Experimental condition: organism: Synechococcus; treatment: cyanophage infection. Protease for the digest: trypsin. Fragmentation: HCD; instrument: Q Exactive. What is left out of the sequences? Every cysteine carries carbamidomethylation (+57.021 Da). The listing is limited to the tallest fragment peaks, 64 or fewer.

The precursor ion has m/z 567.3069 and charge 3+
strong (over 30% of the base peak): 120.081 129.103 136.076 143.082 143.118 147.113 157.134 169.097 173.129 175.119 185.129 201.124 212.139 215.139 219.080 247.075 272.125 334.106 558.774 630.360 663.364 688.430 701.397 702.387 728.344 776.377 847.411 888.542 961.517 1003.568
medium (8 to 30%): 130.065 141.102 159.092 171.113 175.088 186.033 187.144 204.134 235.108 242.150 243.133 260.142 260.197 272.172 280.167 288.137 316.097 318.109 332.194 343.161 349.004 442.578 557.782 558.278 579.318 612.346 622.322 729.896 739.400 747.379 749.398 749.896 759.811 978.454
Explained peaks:
ion	m/z
y1-H2O	129.103
b2	143.082
y1	147.113
y2	204.134
b3	272.125
y4	332.194
b4	343.161
b7-H2O	622.322
y7	630.360
y8	701.397
b8	739.400
y10	961.517
Rank 1: AAEAPTVVLM(ox)AGLQGAGK
Estimated confidence: 99%
Modifications: oxidation on M10
Calculated mass: 1698.8975 Da
Error: +0.8 ppm
Bond coverage: 9 of 17
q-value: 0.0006
Residues whose order the peaks leave open: P5-V8, L9-M10, G12-Q14, G15-A16